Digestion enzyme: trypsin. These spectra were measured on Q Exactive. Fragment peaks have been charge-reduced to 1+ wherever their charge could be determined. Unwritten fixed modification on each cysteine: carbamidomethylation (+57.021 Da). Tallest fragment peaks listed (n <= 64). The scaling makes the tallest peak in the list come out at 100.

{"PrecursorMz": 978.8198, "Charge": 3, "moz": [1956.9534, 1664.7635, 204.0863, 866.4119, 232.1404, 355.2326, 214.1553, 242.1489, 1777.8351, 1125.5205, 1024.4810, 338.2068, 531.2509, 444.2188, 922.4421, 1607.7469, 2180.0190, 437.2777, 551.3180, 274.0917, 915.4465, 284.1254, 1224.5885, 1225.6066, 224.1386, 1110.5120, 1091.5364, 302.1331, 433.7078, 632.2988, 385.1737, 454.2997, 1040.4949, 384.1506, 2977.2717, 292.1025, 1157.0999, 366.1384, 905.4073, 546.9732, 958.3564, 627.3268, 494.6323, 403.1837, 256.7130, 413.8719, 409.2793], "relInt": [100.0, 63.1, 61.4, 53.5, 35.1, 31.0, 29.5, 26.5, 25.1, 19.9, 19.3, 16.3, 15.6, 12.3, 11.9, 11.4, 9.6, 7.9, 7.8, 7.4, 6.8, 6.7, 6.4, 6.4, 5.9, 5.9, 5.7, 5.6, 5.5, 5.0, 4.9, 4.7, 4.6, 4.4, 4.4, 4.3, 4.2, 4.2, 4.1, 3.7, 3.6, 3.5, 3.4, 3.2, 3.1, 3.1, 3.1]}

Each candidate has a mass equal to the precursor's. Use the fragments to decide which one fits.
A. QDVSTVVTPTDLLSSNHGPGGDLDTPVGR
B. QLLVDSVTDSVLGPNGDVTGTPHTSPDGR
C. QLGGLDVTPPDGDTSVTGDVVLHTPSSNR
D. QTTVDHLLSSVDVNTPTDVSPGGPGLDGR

Which one? B, QLLVDSVTDSVLGPNGDVTGTPHTSPDGR. Tally of matched b and y ions: 2 for A, 16 for B, 2 for C and 1 for D.

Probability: 99%
Identified fragments: 214.1553: a2 | 224.1386: b2-H2O | 232.1404: y2 | 242.1489: b2 | 284.1254: internal VDS-H2O | 302.1331: internal VDS | 338.2068: b3-NH3 | 355.2326: b3 | 384.1506: internal PNGD | 403.1837: internal DSVT | 433.7078: y8^2 | 437.2777: b4-NH3 | 444.2188: y4 | 454.2997: b4 | 531.2509: y5 | 551.3180: b5-H2O | 632.2988: y6 | 866.4119: y8 | 1024.4810: y10 | 1125.5205: y11 | 1224.5885: y12 | 1607.7469: y16 | 1664.7635: y17 | 1777.8351: y18 | 2180.0190: y22